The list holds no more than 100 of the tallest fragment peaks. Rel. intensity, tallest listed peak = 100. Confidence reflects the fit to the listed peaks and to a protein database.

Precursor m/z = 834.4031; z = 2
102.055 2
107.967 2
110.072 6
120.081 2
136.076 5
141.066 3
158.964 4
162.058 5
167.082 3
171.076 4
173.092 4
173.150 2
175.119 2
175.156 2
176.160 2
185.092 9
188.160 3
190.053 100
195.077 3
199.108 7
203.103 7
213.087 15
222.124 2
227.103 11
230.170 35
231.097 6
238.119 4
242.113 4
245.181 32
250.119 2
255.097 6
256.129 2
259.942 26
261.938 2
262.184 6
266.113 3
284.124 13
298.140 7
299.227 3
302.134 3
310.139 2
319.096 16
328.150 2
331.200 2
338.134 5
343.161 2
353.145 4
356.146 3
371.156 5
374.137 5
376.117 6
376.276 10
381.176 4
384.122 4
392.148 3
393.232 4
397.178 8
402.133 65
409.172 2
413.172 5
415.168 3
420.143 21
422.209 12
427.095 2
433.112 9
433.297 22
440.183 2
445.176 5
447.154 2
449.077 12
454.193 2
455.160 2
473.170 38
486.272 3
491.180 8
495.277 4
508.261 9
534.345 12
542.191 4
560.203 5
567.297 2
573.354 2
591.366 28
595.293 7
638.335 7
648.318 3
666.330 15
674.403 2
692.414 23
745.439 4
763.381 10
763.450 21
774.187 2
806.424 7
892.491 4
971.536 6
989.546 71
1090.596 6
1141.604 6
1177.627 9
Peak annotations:
102.055  immonium E
162.058  a1
173.092  internal TA
190.053  b1
199.108  internal TP
203.103  internal ET-CO
213.087  internal ET-H2O
227.103  internal PE
230.170  tag ion
231.097  internal ET
255.097  b2-CH4SO
284.124  internal ETA-H2O
298.140  internal PEA
302.134  internal ETA
310.139  internal TPE-H2O
319.096  b2
328.150  internal TPE
356.146  b3-CH4SO
376.276  y1
392.148  a3
402.133  b3-H2O
420.143  b3
433.297  y2
473.170  b4-H2O
486.272  y8-H2O++
491.180  b4
495.277  y8++
534.345  y3
560.203  b5-H2O
573.354  y4-H2O
591.366  y4
674.403  y5-H2O
692.414  y5
745.439  y6-H2O
763.450  y6
892.491  y7
971.536  y8-H2O
989.546  y8
1090.596  y9
1177.627  y10
Shortlist:
  [Acetyl]-M[Oxidation]ETASTPEATGTGK[TMT6plex], confident, 99%
PTMs: acetylation on the N-terminus, oxidation on M1 and a TMT 6/10/11-plex tag on K14; Molecular formula: C65[13C]4H115N16[15N]O28S; Precursor mass error: -0.4 ppm; Matched intensity: 66%; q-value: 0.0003; From protein: Partner of Y14 and mago (Pym1, Q8CHP5); Location: 1-14; Organism: Mus musculus; Precursor neutral mass: 1666.792 Da; Stretches of unproven order: none

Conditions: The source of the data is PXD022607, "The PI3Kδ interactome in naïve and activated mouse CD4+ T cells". Sample organism: Mus musculus. Cleaved with trypsin. Acquired on Q Exactive Plus with HCD.